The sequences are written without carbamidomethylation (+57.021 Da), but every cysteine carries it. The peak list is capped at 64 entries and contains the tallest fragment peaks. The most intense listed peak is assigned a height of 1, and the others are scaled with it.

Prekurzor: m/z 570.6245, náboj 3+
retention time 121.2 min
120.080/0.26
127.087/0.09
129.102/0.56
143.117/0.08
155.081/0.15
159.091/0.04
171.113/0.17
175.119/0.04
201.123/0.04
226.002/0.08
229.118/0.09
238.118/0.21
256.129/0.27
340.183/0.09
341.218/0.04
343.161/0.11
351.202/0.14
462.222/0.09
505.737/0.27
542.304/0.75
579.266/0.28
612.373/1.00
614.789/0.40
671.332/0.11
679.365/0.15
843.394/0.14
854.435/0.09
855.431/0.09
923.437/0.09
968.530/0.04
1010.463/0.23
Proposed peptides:
1. GPTLIAFSN(deam)EHPGAAAR | 98%
Mods: deamidation on N9
Calculated monoisotopic mass: 1708.8533 Da
Bond coverage: 10 of 16
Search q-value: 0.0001
Protein's organism: Pseudomonas putida
Order not shown by the fragments: G1-P2, N9-E10, P12-A16
Assignments:
* 120.080 = imm. F
* 127.087 = a2
* 155.081 = b2
* 175.119 = y1
* 238.118 = b3-H2O
* 256.129 = b3
* 340.183 = y7(2+)
* 351.202 = b4-H2O
* 462.222 = y9(2+)
* 505.737 = y10(2+)
* 542.304 = y6
* 579.266 = y11(2+)
* 614.789 = y12(2+)
* 671.332 = y13(2+)
* 679.365 = y7
* 855.431 = parent(2+)
* 923.437 = y9
* 1010.463 = y10

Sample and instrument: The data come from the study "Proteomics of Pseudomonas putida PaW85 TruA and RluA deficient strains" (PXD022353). The sample originates from Pseudomonas putida KT2440. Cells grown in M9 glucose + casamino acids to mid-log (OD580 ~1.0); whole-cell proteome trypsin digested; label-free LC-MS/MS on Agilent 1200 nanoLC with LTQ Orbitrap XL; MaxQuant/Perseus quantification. Conditions of this sample: strain: PaW85 (KT2440 isogenic); material: whole cells; genotype: wild type; medium: M9 glucose + casamino acids; time: mid-log phase. Peptides were produced with trypsin as the protease. Instrument: LTQ Orbitrap XL.